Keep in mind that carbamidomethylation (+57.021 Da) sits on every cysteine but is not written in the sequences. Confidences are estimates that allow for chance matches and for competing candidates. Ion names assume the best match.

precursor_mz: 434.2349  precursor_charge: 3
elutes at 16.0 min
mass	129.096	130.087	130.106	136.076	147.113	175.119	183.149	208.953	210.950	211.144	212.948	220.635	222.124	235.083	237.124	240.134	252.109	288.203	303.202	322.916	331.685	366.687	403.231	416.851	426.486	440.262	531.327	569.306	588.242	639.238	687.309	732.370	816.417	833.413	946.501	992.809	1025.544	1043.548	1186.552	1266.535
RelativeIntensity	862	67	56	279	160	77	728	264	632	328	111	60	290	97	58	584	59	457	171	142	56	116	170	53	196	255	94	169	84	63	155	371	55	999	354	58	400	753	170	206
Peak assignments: 147.113 [y1 +K]; 303.202 [y3 +GV]; 440.262 [y4 +H]; 220.635 [y4^2+]; 569.306 [y5 +E]; 732.370 [y6 +Y]; 366.687 [y6^2+]; 833.413 [y7 +T]; 946.501 [y8 +L]; 1043.548 [y9 +P]; 130.087 [y1-NH3]; 1025.544 [y9-H2O]; 240.134 [b2-H2O]; 183.149 [internal PL-CO]; 211.144 [internal PL]; 136.076 [Imm-Y]
Likeliest peptide: EKPLTYEHGVK
Confidence: 99%
Mods: none | Elemental formula: C59H93N15O18 | Mass error: +0.4 ppm | Explained intensity: 56% | Bond coverage: 8 of 10 | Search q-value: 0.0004 | Precursor neutral mass: 1299.683 Da | Residues whose order the peaks leave open: E1-K2, G9-V10
Likely interfering peptide: NHEEEMKDLR (3+, m/z 434.20): 175.119 [y1]; 252.109 [b2]; 288.203 [y2]; 403.231 [y3]; 531.327 [y4]; 639.238 [b5]; 1186.552 [y9]

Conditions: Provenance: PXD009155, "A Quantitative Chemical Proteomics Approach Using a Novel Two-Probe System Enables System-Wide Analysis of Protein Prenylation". Species listed for the study: Homo sapiens and Mus musculus. The proteins underwent trypsin digestion. The mass spectrometer used for acquisition was Q Exactive.